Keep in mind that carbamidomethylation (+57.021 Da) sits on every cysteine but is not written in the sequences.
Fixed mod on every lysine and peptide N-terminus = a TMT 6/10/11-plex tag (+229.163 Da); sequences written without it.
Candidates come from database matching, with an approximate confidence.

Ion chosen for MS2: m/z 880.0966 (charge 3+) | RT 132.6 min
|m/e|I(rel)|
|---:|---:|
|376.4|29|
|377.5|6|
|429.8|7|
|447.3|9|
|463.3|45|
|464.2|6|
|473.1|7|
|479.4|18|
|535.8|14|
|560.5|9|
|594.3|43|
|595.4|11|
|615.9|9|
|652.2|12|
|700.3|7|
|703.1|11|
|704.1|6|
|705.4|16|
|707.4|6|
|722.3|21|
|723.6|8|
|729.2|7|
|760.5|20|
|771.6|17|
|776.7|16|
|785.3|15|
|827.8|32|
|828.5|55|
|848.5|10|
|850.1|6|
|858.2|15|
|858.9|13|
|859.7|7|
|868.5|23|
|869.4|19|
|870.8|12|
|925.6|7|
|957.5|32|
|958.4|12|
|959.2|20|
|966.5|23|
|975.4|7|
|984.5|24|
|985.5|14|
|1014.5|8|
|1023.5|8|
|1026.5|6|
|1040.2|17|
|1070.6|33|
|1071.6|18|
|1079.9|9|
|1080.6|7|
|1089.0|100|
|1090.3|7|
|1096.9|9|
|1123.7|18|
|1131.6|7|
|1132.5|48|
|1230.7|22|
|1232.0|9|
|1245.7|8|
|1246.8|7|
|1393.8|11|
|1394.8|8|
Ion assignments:
* 376.4 = y1
* 377.5 = y1 M+1
* 463.3 = y2
* 464.2 = y2 M+1
* 473.1 = b2
* 479.4 = b7^2+
* 594.3 = y3
* 595.4 = y3 M+1
* 615.9 = b9^2+
* 722.3 = y4
* 729.2 = b5
* 785.3 = y10^2+
* 827.8 = b12^2+
* 858.2 = b6
* 957.5 = b7
* 958.4 = b7 M+1
* 959.2 = b14^2+
* 966.5 = y6-H2O
* 984.5 = y6
* 985.5 = y6 M+1
* 1070.6 = b8
* 1071.6 = b8 M+1
* 1131.6 = y7
* 1230.7 = b9
* 1245.7 = y8
* 1246.8 = y8 M+1
* 1393.8 = b10
* 1394.8 = b10 M+1
Sequence: DQAGQEVLCYNFDFQMSK
Confidence: 99%
Not ruled out: none
PTMs: only the fixed ones | Calculated monoisotopic mass: 2637.2609 Da | Bonds covered: 13 of 17 | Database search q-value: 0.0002 | Protein: Phospholipid transfer protein (PAPYR_11687, A0ABQ8U8S9) | Protein positions: 130-147 | Organism: Paratrimastix pyriformis | Precursor neutral mass: 2637.268 Da | Stretches of unproven order: D1-Q2, A3-Q5, D13-F14

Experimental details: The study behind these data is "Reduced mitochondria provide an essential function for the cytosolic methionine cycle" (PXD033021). Sample: Paratrimastix pyriformis. Experimental condition: material: cells; tmt channels: differential centrifugation subcellular fractions (LOPIT). The peptides result from digestion with trypsin. Instrument = Orbitrap Fusion; fragmentation = CID. MS2 resolution: low (0.5 m/z tolerance).